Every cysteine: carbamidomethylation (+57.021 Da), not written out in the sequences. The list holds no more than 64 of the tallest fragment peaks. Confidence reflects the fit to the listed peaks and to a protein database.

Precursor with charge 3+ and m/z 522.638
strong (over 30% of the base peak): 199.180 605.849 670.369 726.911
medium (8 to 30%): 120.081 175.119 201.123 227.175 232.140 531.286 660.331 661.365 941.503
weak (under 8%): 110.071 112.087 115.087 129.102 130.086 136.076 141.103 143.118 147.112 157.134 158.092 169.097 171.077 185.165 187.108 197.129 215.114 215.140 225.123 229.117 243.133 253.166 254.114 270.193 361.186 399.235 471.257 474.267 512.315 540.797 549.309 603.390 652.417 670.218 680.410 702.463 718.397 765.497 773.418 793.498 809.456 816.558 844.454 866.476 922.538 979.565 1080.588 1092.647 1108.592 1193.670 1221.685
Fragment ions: y1 = 175.119; y2 = 232.140; y3 = 361.186; y4 = 474.267; y5 = 531.286; y6 = 660.331; y7 = 773.418; y8 = 844.454; y9 = 941.503; y9^2+ = 471.257; y10^2+ = 549.309; y11^2+ = 605.849; y12^2+ = 670.369; y13^2+ = 726.911; b2 = 227.175; b7 = 793.498; b10 = 1092.647; y1-NH3 = 158.092; y2-NH3 = 215.114; y10-NH3 = 1080.588; y10-NH3^2+ = 540.797; y11-NH3 = 1193.670; y12-H2O^2+ = 661.365; y13-NH3^2+ = 718.397; a2 = 199.180; a7 = 765.497; int PA-CO = 141.103; int PA = 169.097; int LE-CO = 215.140; int LE-H2O = 225.123; int LE = 243.133; int LR = 270.193; int ELR = 399.235; int LELR = 512.315; imm(R-NH3) = 112.087
Suggested sequence: ILELRPALEGLEGR
Probability correct: 0.99
Other candidates: nothing close
Chemical formula: C69H120N20O21 | Theoretical neutral mass: 1564.8937 Da | Matched intensity: 78% | Protein's organism: Homo sapiens | Order taken from the database: none

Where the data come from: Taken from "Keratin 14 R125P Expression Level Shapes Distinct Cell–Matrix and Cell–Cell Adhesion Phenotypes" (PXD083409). In terms of species, the sample is from Homo sapiens. Sample details: material: integrin adhesion complexes from keratinocytes; time: 72 h culture; extract: DTBP-crosslinked integrin adhesion complex isolation, in-gel trypsin digestion. Digest: trypsin. The peptides were measured on Q Exactive HF.